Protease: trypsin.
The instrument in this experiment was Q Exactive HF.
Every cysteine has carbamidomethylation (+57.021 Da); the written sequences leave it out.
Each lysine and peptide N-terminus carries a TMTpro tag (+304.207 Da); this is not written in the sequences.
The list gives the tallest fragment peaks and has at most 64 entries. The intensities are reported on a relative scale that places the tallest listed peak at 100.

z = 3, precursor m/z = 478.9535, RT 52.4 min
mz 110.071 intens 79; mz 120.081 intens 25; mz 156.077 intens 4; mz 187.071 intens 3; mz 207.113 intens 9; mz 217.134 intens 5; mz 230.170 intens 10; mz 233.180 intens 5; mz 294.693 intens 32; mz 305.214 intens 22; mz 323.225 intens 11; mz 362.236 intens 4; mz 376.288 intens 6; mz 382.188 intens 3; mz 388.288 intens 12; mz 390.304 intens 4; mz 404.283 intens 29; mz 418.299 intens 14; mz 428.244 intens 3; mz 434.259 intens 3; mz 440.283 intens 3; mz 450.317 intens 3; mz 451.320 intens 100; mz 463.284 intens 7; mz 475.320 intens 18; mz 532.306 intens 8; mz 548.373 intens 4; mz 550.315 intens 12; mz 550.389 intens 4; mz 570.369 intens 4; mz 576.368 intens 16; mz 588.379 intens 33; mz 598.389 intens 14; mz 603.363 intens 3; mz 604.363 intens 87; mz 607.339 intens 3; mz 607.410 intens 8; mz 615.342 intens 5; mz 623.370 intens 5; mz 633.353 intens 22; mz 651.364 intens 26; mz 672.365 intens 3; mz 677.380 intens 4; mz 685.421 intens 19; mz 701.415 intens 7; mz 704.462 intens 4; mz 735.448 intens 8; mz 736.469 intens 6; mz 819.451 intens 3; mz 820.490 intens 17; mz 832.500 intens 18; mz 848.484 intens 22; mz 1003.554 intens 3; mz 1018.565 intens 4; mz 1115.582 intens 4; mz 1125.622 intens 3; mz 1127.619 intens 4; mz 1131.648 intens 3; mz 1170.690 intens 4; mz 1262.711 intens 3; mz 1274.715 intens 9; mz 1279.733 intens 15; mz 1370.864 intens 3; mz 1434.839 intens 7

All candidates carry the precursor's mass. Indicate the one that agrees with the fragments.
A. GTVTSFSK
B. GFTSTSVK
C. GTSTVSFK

Candidate C. b and y ions that find a matching peak: 4 for A, 3 for B and 7 for C.

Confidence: 0.99
What each peak is: 120.081 = imm. F | 305.214 = intact tag | 362.236 = b1 | 451.320 = y1 | 463.284 = b2 | 532.306 = b3-H2O | 550.315 = b3 | 598.389 = y2 | 623.370 = a4 | 633.353 = b4-H2O | 651.364 = b4 | 685.421 = y3 | 819.451 = b6-H2O | 1434.839 = precursor